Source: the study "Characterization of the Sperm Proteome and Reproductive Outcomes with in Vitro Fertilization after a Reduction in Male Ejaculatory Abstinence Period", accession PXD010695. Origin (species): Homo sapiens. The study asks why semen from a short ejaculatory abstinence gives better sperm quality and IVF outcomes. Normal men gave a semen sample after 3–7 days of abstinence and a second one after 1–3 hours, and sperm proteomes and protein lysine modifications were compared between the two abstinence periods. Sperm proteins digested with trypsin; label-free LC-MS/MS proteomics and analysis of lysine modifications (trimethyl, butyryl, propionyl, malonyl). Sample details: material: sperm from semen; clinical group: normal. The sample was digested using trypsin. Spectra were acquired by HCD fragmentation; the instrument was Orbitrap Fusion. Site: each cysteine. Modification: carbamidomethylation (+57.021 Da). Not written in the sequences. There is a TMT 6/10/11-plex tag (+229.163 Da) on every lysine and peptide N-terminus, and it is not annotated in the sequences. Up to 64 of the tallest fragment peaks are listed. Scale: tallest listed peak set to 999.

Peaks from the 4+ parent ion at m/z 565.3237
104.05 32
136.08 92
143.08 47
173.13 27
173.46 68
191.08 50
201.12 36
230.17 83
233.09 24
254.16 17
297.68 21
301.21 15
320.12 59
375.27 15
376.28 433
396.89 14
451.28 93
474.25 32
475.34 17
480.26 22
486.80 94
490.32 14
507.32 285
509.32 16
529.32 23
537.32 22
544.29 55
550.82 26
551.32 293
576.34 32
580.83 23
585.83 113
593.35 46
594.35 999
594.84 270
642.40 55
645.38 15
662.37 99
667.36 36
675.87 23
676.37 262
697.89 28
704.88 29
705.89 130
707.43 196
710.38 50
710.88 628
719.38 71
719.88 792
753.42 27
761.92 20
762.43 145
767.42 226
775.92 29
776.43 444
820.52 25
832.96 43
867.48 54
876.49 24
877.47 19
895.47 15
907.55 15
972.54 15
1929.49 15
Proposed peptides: {"AQDKAESYSLISMK": "99%"}
Modified residues: only the fixed ones
Elemental formula: C91[13C]12H171N20[15N]3O30S
Precursor error: +2.7 ppm
Taxon: Homo sapiens
Measured neutral mass: 2257.266 Da
Explained peaks:
104.05 32 M immonium
136.08 92 Y immonium
143.08 47 ?
173.13 27 internal-SL-CO
173.46 68 ?
191.08 50 ?
201.12 36 internal-SL
230.17 83 tag ion
233.09 24 ?
254.16 17 y2²⁺
297.68 21 y3²⁺
301.21 15 b1
320.12 59 ?
375.27 15 ?
376.28 433 y1
396.89 14 ?
451.28 93 b4²⁺
474.25 32 ?
475.34 17 ?
480.26 22 ?
486.80 94 b5²⁺
490.32 14 ?
507.32 285 y2
509.32 16 ?
529.32 23 ?
537.32 22 ?
544.29 55 b3
550.82 26 ?
551.32 293 b6²⁺
576.34 32 y3-H2O
580.83 23 ?
585.83 113 b7-H2O²⁺
593.35 46 ?
594.35 999 y3
594.84 270 b7²⁺
642.40 55 ?
645.38 15 internal-KAES
662.37 99 ?
667.36 36 b8-H2O²⁺
675.87 23 ?
676.37 262 b8²⁺
697.89 28 ?
704.88 29 ?
705.89 130 ?
707.43 196 y4
710.38 50 ?
710.88 628 b9-H2O²⁺
719.38 71 ?
719.88 792 b9²⁺
753.42 27 ?
761.92 20 ?
762.43 145 ?
767.42 226 b10-H2O²⁺
775.92 29 ?
776.43 444 b10²⁺
820.52 25 y5
832.96 43 b11²⁺
867.48 54 b12-H2O²⁺
876.49 24 b12²⁺
877.47 19 ?
895.47 15 ?
907.55 15 y6
972.54 15 ?
1929.49 15 ?